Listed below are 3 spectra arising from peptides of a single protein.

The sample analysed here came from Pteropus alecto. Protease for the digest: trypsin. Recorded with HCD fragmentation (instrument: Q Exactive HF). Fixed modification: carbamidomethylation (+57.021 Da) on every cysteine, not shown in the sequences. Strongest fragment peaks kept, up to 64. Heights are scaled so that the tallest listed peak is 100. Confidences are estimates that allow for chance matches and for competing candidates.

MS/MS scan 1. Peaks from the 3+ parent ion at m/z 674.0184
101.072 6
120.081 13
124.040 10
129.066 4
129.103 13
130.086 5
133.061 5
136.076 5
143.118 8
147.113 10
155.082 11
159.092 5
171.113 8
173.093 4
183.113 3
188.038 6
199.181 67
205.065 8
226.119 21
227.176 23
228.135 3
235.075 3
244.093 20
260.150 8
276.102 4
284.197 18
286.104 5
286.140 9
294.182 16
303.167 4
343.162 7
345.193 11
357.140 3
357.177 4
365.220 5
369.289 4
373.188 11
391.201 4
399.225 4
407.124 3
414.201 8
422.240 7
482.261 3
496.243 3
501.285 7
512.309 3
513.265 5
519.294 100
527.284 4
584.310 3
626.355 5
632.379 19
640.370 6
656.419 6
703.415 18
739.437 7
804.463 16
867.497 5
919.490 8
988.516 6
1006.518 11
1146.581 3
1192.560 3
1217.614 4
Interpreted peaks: {"y1": 147.11, "y2": 294.18, "y3": 365.22, "y3²⁺": 183.11, "y4": 422.24, "y5": 519.29, "y5²⁺": 260.15, "y6": 632.38, "y7": 703.42, "y8": 804.46, "y9": 919.49, "y10": 1006.52, "b2": 227.18, "b3": 284.20, "b5": 512.31, "b6": 640.37, "b7": 739.44, "b9": 867.50, "y1-H2O": 129.10, "y1-NH3": 130.09, "y10-H2O": 988.52, "y12-CH4SO": 1146.58, "y12-H2O": 1192.56, "y13-CH4SO": 1217.61, "a2": 199.18, "int(AG)": 129.07, "int(IG-CO)": 143.12, "int(PG)": 155.08, "int(IG)": 171.11, "int(TA)": 173.09, "int(GM(ox))": 205.07, "int(PGA)": 226.12, "int(QV)": 228.14, "int(M(ox)S)": 235.08, "int(DQ)": 244.09, "int(AGM(ox))": 276.10, "int(GLD)": 286.14, "int(DQV)": 343.16, "int(LDQ)": 357.18, "int(PGAF)": 373.19, "int(IGLD)": 399.23, "int(GM(ox)SD)": 407.12, "int(GLDQ)": 414.20, "Q immonium": 101.07, "F immonium": 120.08}
Best match: IIGLDQVAGM(ox)SDTALPGAFK
P(correct): 0.99

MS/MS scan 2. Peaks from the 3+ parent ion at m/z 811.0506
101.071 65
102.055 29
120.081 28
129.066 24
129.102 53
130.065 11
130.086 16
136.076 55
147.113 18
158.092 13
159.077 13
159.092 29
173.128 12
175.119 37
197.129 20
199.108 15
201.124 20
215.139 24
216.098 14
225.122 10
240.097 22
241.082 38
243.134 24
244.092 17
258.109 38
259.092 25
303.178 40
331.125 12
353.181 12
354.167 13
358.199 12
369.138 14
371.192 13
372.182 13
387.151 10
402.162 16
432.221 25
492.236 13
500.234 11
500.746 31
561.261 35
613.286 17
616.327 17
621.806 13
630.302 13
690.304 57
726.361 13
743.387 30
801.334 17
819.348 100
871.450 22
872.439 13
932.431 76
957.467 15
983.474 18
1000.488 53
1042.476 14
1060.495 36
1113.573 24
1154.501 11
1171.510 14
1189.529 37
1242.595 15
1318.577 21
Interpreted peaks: {"y1": 175.12, "y3": 303.18, "y4": 432.22, "y5": 561.26, "y6": 690.30, "y7": 819.35, "y8": 932.43, "y9": 1060.50, "y10": 1189.53, "y11": 1318.58, "b5": 630.30, "b6": 743.39, "b7": 871.45, "b8": 1000.49, "b8²⁺": 500.75, "b9": 1113.57, "b10²⁺": 621.81, "y1-NH3": 158.09, "y7-H2O": 801.33, "y9-H2O": 1042.48, "b6-NH3": 726.36, "b8-NH3²⁺": 492.24, "int(GA)": 129.07, "int(EL-CO)": 215.14, "int(EL-H2O)": 225.12, "int(QE-H2O)": 240.10, "int(EE-H2O)": 241.08, "int(EL)": 243.13, "int(QE)": 258.11, "int(EE)": 259.09, "int(IQE-H2O)": 353.18, "int(EEQ-H2O)": 369.14, "int(IQE)": 371.19, "int(EEQ)": 387.15, "int(QELE)": 500.23, "Q immonium": 101.07, "E immonium": 102.06}
Best match: KMQQNIQELEEQLEEEEGAR
P(correct): 0.99

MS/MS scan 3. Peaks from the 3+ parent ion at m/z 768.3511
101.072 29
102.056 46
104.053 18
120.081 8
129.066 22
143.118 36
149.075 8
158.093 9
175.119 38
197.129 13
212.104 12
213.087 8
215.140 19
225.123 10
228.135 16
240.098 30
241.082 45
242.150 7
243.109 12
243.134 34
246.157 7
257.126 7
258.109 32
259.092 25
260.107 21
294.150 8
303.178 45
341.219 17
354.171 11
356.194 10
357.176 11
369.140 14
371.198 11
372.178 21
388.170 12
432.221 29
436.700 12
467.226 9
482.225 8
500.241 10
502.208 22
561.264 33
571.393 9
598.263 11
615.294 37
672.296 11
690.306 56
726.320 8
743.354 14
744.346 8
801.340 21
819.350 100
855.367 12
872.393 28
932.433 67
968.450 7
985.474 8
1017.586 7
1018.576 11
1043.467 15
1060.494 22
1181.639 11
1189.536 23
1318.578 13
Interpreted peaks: {"y1": 175.12, "y2": 246.16, "y3": 303.18, "y4": 432.22, "y5": 561.26, "y6": 690.31, "y7": 819.35, "y8": 932.43, "y9": 1060.49, "y10": 1189.54, "y11": 1318.58, "b2": 260.11, "b4": 502.21, "b5": 615.29, "b6": 743.35, "b7": 872.39, "b8": 985.47, "y1-NH3": 158.09, "y6-H2O": 672.30, "y7-H2O": 801.34, "y9-NH3": 1043.47, "b5-NH3": 598.26, "b6-NH3": 726.32, "b7-NH3": 855.37, "b8-NH3": 968.45, "int(GA)": 129.07, "int(EL-CO)": 215.14, "int(EL-H2O)": 225.12, "int(NI)": 228.14, "int(QE-H2O)": 240.10, "int(EE-H2O)": 241.08, "int(IQ)": 242.15, "int(QN)": 243.11, "int(EL)": 243.13, "int(QQ)": 257.13, "int(QE)": 258.11, "int(EE)": 259.09, "int(QNI)": 356.19, "int(ELE)": 372.18, "Q immonium": 101.07, "E immonium": 102.06, "M immonium": 104.05}
Best match: MQQNIQELEEQLEEEEGAR
P(correct): 0.99

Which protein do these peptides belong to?
Myosin-9 (PAL_GLEAN10015410, L5KG11).